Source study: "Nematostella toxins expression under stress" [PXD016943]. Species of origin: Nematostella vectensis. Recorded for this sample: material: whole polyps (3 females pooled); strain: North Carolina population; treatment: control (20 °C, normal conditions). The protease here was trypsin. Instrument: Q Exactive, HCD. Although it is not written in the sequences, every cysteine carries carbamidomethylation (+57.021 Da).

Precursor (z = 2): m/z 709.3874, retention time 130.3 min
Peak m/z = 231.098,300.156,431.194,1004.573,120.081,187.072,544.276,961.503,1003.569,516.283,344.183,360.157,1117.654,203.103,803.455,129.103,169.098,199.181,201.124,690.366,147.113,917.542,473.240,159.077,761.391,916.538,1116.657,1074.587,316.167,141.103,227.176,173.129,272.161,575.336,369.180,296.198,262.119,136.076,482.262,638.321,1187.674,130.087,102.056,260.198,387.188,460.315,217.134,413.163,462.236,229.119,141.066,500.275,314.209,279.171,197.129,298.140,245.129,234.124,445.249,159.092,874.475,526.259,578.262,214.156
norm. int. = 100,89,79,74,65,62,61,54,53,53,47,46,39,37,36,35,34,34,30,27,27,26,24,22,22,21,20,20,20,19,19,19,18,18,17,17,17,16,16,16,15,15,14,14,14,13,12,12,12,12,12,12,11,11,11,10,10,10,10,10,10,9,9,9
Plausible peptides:
1) TELISLADLWEK: 99%
PTMs: none
Monoisotopic mass: 1416.7500 Da
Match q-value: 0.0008
Organism: Nematostella vectensis
Order taken from the database: T1-E2, A7-L9, W10-E11
Ions assigned:
ion	m/z
imm E	102.056
y1-H2O	129.103
y1-NH3	130.087
y1	147.113
imm W	159.092
a2	203.103
b2	231.098
internal SLA	272.161
internal LIS-H2O	296.198
internal LAD	300.156
internal LIS	314.209
b3	344.183
internal SLAD	387.188
y3	462.236
y6	761.391
y7	874.475
y8	961.503
y9	1074.587
y10	1187.674